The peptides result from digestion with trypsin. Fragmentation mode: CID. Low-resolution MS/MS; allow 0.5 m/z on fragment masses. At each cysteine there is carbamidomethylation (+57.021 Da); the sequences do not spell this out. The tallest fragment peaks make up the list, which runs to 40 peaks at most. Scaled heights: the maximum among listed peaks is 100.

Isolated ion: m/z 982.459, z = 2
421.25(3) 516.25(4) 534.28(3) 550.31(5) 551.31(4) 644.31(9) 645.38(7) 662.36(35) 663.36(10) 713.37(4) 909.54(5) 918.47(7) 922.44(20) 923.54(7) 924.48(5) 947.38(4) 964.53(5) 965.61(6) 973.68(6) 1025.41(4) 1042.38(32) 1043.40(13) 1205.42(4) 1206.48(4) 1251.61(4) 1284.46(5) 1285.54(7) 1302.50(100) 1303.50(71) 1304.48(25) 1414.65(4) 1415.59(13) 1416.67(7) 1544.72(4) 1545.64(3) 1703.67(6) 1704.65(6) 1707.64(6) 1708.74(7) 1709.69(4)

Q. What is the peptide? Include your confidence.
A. {"KQYEIPYPTMYSSDNK": "99%"}

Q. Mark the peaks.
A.
| m/z | ion |
|---|---|
| 550.31 | y5 |
| 713.37 | y6 |
| 1042.38 | y9 |
| 1205.42 | y10 |
| 1302.50 | y11 |
| 1415.59 | y12 |
| 1544.72 | y13 |
| 1707.64 | y14 |
| 918.47 | y15 2+ |
| 662.36 | b5 |
| 922.44 | b7 |
| 1251.61 | b10 |
| 1414.65 | b11 |
| 1703.67 | b14 |
| 1025.41 | y9-NH3 |
| 1284.46 | y11-H2O |
| 1285.54 | y11-NH3 |
| 644.31 | b5-H2O |
| 663.36 | b5 13C |
| 923.54 | b7 13C |
| 1043.40 | y9 13C |
| 1206.48 | y10 13C |
| 1303.50 | y11 13C |
| 1416.67 | y12 13C |
| 1545.64 | y13 13C |
| 1704.65 | b14 13C |
| 1708.74 | y14 13C |

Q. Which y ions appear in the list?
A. y5, y6, y9, y10, y11, y12, y13, y14 and y15.